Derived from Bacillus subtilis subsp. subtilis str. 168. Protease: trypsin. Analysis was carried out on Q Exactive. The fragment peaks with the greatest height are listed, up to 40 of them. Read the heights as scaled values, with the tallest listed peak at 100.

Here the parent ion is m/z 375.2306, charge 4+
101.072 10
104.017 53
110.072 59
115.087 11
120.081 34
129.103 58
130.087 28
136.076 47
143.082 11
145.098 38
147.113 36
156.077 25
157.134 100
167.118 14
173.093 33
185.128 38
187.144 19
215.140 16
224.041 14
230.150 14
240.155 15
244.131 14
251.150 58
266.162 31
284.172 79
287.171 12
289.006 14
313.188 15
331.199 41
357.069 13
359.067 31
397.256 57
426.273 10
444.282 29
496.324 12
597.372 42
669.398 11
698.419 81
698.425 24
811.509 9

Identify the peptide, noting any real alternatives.
KTTLTAAITTVLHK
Certainty: 99%

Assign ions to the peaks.
110.072 is imm(H); 115.087 is int. AA-CO; 129.103 is y1-H2O; 130.087 is y1-NH3; 143.082 is int. AA; 145.098 is int. TA-CO; 147.113 is y1; 157.134 is int. AI-CO; 173.093 is int. TA; 185.128 is int. AI; 187.144 is int. TL-CO; 215.140 is int. TL; 230.150 is b2; 240.155 is y4-NH3++; 244.131 is int. TAA; 251.150 is int. LH; 266.162 is y2-H2O; 284.172 is y2; 313.188 is b3-H2O; 331.199 is b3; 397.256 is y3; 426.273 is b4-H2O; 444.282 is b4; 496.324 is y4; 597.372 is y5; 669.398 is b7-H2O; 698.419 is y6; 811.509 is y7